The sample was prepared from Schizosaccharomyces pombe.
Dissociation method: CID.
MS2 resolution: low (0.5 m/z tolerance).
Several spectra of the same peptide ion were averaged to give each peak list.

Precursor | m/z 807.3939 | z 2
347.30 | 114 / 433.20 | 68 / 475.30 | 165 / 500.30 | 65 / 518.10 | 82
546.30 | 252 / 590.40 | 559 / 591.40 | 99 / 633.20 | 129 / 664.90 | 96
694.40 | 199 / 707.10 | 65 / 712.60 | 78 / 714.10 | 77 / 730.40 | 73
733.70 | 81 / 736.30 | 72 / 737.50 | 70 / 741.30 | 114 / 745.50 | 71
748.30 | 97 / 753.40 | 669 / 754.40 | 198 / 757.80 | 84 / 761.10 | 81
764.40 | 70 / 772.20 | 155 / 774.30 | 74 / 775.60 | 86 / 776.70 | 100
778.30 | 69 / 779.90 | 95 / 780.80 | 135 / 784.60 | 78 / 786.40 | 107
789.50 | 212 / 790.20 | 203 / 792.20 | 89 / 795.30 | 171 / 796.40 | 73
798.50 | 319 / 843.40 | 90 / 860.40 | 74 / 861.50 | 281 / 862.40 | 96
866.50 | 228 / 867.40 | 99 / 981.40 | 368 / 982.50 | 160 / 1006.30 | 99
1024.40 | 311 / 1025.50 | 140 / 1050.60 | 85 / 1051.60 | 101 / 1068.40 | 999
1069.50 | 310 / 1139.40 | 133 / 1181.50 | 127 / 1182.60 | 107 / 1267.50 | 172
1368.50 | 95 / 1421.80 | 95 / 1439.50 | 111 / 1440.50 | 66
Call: GLDFISDLYDQTAR [0.99]
Modifications: none
Calculated monoisotopic mass: 1612.7733 Da
Bond coverage: 11 of 13
Order not fixed by the main ion series: G1-D3
Explained peaks: 347.30 [y3]; 475.30 [y4]; 590.40 [y5]; 753.40 [y6]; 866.50 [y7]; 981.40 [y8]; 1068.40 [y9]; 1181.50 [y10]; 664.90 [y11^2+]; 433.20 [b4]; 546.30 [b5]; 633.20 [b6]; 748.30 [b7]; 861.50 [b8]; 1024.40 [b9]; 1139.40 [b10]; 1267.50 [b11]; 1368.50 [b12]; 1439.50 [b13]; 736.30 [y6-17]; 730.40 [b7-18]; 843.40 [b8-18]; 798.50 [prec-18^2+]; 591.40 [y5 M+1]; 754.40 [y6 M+1]; 862.40 [b8 M+1]; 867.40 [y7 M+1]; 982.50 [y8 M+1]; 1025.50 [b9 M+1]; 1069.50 [y9 M+1]; 1182.60 [y10 M+1]; 1440.50 [b13 M+1]